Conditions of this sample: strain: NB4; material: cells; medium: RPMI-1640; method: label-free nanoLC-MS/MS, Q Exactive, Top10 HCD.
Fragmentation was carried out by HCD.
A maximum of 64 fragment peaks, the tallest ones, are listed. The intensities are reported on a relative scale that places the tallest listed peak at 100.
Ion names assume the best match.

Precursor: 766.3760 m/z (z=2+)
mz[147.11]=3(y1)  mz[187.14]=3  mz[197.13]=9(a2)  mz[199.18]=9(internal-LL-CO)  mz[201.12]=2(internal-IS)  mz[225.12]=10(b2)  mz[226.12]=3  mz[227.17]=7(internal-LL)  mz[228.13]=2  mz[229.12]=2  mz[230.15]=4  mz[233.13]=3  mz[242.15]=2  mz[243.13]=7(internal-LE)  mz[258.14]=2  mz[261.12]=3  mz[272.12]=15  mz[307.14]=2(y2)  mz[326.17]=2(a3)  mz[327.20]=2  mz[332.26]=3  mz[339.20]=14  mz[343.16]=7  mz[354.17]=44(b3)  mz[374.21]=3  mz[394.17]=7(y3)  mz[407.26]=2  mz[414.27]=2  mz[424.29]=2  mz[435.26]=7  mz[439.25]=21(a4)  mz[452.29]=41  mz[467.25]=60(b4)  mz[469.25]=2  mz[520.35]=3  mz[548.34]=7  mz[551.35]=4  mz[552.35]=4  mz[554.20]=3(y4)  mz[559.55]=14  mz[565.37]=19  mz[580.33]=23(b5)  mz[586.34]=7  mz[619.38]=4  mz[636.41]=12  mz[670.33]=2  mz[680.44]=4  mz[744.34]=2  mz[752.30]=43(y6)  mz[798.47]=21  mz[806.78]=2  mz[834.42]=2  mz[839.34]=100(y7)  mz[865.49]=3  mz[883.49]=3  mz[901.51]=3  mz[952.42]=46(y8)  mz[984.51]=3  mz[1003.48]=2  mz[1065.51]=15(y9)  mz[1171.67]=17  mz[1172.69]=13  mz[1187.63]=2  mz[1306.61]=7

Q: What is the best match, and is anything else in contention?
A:
  (pyro)-QLELLISPTC(cam)SC(cam)K (99%)

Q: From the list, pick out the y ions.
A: y1, y2, y3, y4, y6, y7, y8 and y9.